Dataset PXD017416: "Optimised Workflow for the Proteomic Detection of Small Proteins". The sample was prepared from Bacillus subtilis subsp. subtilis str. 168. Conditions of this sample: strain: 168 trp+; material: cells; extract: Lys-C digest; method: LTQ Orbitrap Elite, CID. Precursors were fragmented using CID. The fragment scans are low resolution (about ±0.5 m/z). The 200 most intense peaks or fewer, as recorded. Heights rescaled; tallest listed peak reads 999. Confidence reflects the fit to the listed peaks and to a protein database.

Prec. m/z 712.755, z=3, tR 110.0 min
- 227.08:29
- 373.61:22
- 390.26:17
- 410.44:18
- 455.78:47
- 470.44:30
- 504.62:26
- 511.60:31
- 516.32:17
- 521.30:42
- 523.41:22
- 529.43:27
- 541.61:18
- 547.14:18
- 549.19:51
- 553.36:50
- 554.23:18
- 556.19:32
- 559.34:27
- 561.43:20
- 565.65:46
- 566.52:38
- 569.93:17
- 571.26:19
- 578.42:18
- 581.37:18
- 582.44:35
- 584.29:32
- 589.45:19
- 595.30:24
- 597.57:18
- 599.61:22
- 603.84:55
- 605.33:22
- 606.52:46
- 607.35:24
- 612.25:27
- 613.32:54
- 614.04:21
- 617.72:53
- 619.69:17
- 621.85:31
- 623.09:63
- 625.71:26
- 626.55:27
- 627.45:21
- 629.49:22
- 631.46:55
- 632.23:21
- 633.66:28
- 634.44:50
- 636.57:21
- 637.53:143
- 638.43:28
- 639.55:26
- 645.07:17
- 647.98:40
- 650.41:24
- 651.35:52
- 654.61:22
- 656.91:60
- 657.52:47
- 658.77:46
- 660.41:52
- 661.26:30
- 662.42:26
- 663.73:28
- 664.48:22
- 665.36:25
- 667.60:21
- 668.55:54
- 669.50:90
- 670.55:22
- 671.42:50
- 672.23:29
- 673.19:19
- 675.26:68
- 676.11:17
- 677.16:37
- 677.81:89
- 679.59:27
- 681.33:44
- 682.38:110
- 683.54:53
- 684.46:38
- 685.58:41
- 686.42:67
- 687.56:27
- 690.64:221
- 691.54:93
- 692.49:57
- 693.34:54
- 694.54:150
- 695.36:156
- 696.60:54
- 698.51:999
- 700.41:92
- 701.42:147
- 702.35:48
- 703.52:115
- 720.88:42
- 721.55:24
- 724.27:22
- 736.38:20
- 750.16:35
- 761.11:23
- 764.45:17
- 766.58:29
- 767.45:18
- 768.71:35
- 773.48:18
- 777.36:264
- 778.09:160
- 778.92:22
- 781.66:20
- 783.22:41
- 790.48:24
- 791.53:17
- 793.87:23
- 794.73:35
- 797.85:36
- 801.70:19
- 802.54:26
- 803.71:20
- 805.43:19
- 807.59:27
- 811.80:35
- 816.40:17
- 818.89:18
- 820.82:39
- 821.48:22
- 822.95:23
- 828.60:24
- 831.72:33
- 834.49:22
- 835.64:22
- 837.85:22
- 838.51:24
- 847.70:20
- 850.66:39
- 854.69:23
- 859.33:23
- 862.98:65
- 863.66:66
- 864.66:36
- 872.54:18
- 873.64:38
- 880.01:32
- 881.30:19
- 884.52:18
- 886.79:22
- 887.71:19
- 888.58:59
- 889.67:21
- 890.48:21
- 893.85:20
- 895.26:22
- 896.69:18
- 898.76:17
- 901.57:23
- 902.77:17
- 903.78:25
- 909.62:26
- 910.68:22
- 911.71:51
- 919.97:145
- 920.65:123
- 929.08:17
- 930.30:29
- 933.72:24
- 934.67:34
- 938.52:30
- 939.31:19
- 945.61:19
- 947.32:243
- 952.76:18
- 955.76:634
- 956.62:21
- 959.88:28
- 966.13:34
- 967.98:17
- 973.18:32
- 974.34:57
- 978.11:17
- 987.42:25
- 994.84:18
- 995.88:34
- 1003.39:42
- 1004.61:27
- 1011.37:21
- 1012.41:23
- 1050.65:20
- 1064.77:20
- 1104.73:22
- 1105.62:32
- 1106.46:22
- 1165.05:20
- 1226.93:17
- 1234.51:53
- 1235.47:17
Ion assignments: 777.36 (y14²⁺); 919.97 (y16²⁺); 955.76 (y17²⁺); 637.53 (y17³⁺); 227.08 (b2)
Best candidate: LLANK[+43.0058]LQSSLDLRNGPLLK - highly likely
Theoretical neutral mass: 2135.2426 Da
Share of listed intensity explained: 13%
Backbone bonds with an ion: 3 of 18
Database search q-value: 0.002
Neutral mass: 2135.243 Da
Residues whose order the peaks leave open: N4-K5, L6-K19